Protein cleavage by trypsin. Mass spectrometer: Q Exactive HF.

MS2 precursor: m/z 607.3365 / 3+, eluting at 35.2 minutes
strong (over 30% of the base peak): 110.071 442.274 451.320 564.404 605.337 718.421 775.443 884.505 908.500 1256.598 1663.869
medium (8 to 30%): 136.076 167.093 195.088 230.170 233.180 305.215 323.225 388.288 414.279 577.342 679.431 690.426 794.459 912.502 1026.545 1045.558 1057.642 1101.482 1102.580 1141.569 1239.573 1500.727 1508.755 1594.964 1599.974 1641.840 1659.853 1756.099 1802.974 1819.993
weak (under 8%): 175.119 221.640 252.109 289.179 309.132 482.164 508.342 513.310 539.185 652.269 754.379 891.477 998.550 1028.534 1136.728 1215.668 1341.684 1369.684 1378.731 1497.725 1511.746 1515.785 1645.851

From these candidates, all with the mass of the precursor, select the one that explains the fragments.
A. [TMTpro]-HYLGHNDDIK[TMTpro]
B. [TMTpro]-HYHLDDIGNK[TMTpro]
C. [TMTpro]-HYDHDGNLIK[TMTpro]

A: [TMTpro]-HYLGHNDDIK[TMTpro].

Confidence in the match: 99%
Peaks accounted for: 451.320 y1 +K[TMTpro]; 564.404 y2 +I; 679.431 y3 +D; 794.459 y4 +D; 908.500 y5 +N; 1045.558 y6 +H; 1102.580 y7 +G; 1215.668 y8 +L; 1378.731 y9 +Y; 442.274 b1 +[TMTpro]-H; 221.640 b1 2+; 605.337 b2 +Y; 718.421 b3 +L; 775.443 b4 +G; 912.502 b5 +H; 1026.545 b6 +N; 1141.569 b7 +D; 1256.598 b8 +D; 1369.684 b9 +I; 891.477 y5-NH3; 1028.534 y6-NH3; 1239.573 b8-NH3; 414.279 a1; 577.342 a2; 690.426 a3; 884.505 a5; 998.550 a6; 1341.684 a9; 1819.993 precursor; 167.093 int GH-CO; 195.088 int GH; 252.109 int HN; 309.132 int GHN; 482.164 int HNDD; 110.071 H immonium; 136.076 Y immonium; 305.215 cleaved tag